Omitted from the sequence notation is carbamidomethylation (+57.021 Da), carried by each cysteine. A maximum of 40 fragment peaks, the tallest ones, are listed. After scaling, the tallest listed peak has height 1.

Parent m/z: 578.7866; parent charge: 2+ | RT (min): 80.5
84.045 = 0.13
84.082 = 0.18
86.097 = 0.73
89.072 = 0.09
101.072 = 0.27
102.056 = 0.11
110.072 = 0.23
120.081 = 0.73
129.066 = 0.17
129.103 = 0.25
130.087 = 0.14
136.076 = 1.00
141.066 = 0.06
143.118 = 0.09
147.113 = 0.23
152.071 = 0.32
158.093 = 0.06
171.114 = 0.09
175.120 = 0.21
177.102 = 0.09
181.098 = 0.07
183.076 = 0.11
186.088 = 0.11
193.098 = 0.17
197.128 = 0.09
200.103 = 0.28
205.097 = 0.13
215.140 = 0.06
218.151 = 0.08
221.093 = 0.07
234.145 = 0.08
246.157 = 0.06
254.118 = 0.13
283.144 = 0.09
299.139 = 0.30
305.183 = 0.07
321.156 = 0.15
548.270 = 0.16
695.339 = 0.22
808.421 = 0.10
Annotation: y1 (147.113), y2 (234.145), y3 (305.183), y6 (548.270), y7 (695.339), y8 (808.421), b2 (129.066), b3 (186.088), y1-H2O (129.103), y1-NH3 (130.087), a2 (101.072), a3 (158.093), int(FG-CO) (177.102), int(GY-CO) (193.098), int(FG) (205.097), int(GY) (221.093), K-NH3 immonium (84.082), L/I immonium (86.097), F immonium (120.081), Y immonium (136.076)
Putative peptide: GAGYLFGADASK
Confidence in the match: 0.99
Chemical formula: C52H77N13O17; Calculated mass: 1155.5560 Da; Neutral mass: 1155.559 Da; Residues whose order the peaks leave open: G1-A2, G7-D9

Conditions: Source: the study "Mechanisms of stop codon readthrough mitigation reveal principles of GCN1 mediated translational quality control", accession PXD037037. The study covers Caenorhabditis elegans and Homo sapiens. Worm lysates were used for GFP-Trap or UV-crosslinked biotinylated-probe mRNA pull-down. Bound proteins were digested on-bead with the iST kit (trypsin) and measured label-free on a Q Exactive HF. Enzyme: trypsin. For these measurements the instrument was Q Exactive HF and fragmentation was done by HCD.